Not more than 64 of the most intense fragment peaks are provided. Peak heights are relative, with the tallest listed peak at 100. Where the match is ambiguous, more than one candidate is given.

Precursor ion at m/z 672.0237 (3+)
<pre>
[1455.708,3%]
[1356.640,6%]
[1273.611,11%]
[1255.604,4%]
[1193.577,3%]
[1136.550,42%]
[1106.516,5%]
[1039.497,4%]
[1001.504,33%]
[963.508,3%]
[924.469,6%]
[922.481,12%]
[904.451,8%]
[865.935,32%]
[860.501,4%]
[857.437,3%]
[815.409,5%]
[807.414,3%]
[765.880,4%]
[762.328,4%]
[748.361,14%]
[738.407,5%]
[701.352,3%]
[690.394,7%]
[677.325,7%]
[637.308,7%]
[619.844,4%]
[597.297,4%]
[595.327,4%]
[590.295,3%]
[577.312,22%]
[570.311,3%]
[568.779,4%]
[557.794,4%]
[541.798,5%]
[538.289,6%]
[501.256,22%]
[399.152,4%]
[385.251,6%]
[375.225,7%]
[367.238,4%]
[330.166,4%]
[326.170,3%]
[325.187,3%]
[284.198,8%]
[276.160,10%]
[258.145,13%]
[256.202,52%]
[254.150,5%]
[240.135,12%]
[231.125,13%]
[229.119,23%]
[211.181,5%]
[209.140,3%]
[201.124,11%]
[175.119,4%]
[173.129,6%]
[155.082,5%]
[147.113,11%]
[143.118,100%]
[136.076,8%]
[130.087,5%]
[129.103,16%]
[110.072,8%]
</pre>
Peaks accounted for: 110.07 -> imm(H), 129.10 -> y1-H2O+, 130.09 -> y1-NH3+, 136.08 -> imm(Y), 143.12 -> a1+, 147.11 -> y1+, 173.13 -> int TV-CO, 201.12 -> int TV, 229.12 -> int VE, 256.20 -> a2+, 258.15 -> y2-H2O+, 284.20 -> b2+, 330.17 -> int TVE, 367.24 -> b3-H2O+, 375.23 -> y3+, 399.15 -> int PDAD, 538.29 -> y4+, 568.78 -> y10++, 637.31 -> y11++, 701.35 -> y12++, 738.41 -> y6+, 765.88 -> y13++, 815.41 -> y14++, 860.50 -> b7-H2O+, 865.94 -> y15++, 922.48 -> y16++, 924.47 -> y8+, 1039.50 -> y9+, 1136.55 -> y10+, 1255.60 -> y11-H2O+, 1273.61 -> y11+
Best match: (cam)-IITVEKHPDADSLYVEK (0.85)
Modifications: carbamidomethylation on the N-terminus
Error: +3.7 ppm
Share of listed intensity explained: 64%
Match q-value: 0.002
Protein: Tyrosine--tRNA ligase, cytoplasmic (YARS1, P54577)
Location: 375-391
Observed mass: 2013.049 Da
Order not shown by the fragments: A10-D11, S12-L13, V15-E16

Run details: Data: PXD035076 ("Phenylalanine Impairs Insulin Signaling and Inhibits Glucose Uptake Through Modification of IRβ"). The biological material was derived from Homo sapiens. The study asks whether phenylalanine impairs insulin signalling by modifying the insulin receptor. FLAG-tagged insulin receptor was expressed in HepG2 cells grown without or with methyl-phenylalanine, immunoprecipitated and analysed by LC-MS/MS to detect phenylalanylation of lysine 1057/1079 of the receptor beta chain. The sample: strain: HepG2; material: cells; genotype: ectopic expression of FLAG-tagged insulin receptor; extract: anti-FLAG immunoprecipitation of insulin receptor, on-bead trypsin digest. The sample was digested using trypsin. The spectra come from Orbitrap Fusion Lumos, and fragmentation was by HCD.